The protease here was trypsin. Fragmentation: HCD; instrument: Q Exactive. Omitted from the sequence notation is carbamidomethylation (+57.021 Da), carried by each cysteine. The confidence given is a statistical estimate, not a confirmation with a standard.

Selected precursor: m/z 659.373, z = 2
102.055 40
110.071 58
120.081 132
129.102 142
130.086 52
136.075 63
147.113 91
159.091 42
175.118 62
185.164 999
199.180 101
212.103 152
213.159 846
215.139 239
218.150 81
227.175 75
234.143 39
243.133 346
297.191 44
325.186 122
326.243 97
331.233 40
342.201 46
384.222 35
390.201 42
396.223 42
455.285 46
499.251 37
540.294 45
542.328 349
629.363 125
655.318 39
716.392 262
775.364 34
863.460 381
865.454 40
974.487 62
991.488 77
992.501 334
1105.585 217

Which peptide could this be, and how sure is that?
1. VIIEFSSPNIAK - 0.99

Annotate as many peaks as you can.
102.055 is imm. E, 120.081 is imm. F, 129.102 is y1-H2O+, 130.086 is y1-NH3+, 147.113 is y1+, 185.164 is a2+, 199.180 is internal-II-CO, 212.103 is internal-PN, 213.159 is b2+, 215.139 is internal-IE-CO, 218.150 is y2+, 227.175 is internal-II, 243.133 is internal-IE, 325.186 is internal-PNI, 326.243 is b3+, 331.233 is y3+, 390.201 is internal-IEF, 396.223 is internal-PNIA, 455.285 is b4+, 542.328 is y5+, 629.363 is y6+, 716.392 is y7+, 863.460 is y8+, 974.487 is y9-H2O+, 992.501 is y9+, 1105.585 is y10+